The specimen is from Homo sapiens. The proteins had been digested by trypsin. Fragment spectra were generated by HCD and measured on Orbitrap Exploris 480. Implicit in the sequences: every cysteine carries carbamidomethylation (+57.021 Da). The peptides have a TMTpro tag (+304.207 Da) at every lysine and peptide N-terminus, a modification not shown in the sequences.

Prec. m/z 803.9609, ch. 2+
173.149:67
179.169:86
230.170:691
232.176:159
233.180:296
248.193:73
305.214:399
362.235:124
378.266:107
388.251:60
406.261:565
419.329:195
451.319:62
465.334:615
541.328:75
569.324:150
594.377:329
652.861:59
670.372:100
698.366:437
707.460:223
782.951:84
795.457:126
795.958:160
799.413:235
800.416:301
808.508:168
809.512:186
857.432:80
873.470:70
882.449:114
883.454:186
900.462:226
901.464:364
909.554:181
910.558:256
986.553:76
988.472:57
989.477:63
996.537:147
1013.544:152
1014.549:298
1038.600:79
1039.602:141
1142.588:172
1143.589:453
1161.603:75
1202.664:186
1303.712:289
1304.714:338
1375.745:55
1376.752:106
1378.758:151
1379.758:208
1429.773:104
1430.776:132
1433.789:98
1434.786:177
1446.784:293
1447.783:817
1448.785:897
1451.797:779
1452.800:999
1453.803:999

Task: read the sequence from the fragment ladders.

Precursor neutral mass is 1605.907 Da (m/z 803.9609, charge state 2+).

Reading the y ions from the C-terminus, with water plus a proton (19.018) as the start:
y1 451.319: +432.301 = K(+304.21)
y2 594.377: +143.058 = E(+14.02)
y3 707.460: +113.083 = L/I
y4 808.508: +101.048 = T
y5 909.554: +101.046 = T
y6 1038.600: +129.046 = E
Subtract the last y ion from the whole peptide (MH+): 568.31 = a gap that may be T + Y, after taking off the terminal +304.21 (this step gives no order)

b ladder as read from the N-terminus, with a proton (1.007) as the base:
b1 406.261: +405.254 = T with the terminal +304.21
b2 569.324: +163.063 = Y
b3 698.366: +129.042 = E
b4 799.413: +101.047 = T
b5 900.462: +101.049 = T
b6 1013.544: +113.082 = L/I
From: last b ion; to: whole peptide (MH+ - H2O); difference: 575.36 = unidentified residues

Result: TYETTLE[+14.0157]K, 1605.911 Da (calculated). The mass differences alone cannot distinguish L from I.

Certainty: 90%
Peak annotations:
m/z 451.319: y1+
m/z 594.377: y2+
m/z 707.460: y3+
m/z 808.508: y4+
m/z 909.554: y5+
m/z 1038.600: y6+
m/z 406.261: b1+
m/z 569.324: b2+
m/z 698.366: b3+
m/z 799.413: b4+
m/z 900.462: b5+
m/z 1013.544: b6+
m/z 882.449: b5-H2O+
m/z 378.266: a1+
m/z 541.328: a2+
m/z 670.372: a3+
m/z 305.214: whole tag